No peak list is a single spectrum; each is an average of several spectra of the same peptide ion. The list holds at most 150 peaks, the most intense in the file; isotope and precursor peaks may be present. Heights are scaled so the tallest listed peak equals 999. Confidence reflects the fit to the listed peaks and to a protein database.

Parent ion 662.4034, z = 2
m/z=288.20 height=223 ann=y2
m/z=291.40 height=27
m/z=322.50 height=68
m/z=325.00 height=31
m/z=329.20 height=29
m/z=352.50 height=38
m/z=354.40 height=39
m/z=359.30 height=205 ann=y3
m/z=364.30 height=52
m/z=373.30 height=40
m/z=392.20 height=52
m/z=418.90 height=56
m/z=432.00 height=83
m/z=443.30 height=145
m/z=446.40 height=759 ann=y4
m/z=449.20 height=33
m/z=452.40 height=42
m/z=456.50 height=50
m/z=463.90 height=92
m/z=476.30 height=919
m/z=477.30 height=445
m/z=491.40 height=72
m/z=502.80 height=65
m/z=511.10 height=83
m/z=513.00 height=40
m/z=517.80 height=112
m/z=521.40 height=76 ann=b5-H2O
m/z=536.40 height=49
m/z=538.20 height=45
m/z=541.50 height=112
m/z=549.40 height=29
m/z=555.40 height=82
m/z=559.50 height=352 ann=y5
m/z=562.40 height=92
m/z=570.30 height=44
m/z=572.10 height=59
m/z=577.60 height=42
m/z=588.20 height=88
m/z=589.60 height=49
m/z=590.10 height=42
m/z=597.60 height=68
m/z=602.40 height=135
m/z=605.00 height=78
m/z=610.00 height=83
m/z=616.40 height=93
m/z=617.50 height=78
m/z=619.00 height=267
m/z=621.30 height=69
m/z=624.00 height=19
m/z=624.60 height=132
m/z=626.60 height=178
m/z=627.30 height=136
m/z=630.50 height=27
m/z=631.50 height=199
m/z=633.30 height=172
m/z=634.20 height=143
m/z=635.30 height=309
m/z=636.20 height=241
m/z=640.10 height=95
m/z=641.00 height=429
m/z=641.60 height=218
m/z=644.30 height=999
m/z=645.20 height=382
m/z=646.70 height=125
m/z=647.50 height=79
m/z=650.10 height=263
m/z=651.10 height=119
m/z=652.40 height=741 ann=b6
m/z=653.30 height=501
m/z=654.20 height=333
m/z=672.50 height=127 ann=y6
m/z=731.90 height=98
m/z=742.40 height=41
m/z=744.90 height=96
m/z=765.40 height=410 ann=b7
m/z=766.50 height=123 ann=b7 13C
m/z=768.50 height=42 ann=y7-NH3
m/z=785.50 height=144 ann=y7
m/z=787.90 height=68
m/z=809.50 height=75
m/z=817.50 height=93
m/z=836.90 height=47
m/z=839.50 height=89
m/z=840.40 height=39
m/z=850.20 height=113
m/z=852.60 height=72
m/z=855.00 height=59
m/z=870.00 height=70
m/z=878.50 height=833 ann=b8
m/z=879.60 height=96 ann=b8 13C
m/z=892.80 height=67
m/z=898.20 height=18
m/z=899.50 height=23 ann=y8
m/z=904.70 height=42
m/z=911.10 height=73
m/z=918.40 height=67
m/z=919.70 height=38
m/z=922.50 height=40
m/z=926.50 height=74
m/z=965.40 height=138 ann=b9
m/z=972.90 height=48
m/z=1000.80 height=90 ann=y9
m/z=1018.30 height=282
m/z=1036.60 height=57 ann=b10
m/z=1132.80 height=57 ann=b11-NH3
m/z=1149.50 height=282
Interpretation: E[-18.0106]IVTNLLLSALR - 99%
Molecular formula: C60H106N16O17; Explained intensity: 28%; Backbone bonds with an ion: 8 of 11; Organism: Schizosaccharomyces pombe

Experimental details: In terms of species, the sample is from Schizosaccharomyces pombe. Fragmentation method: CID. Fragment tolerance: 0.5 m/z.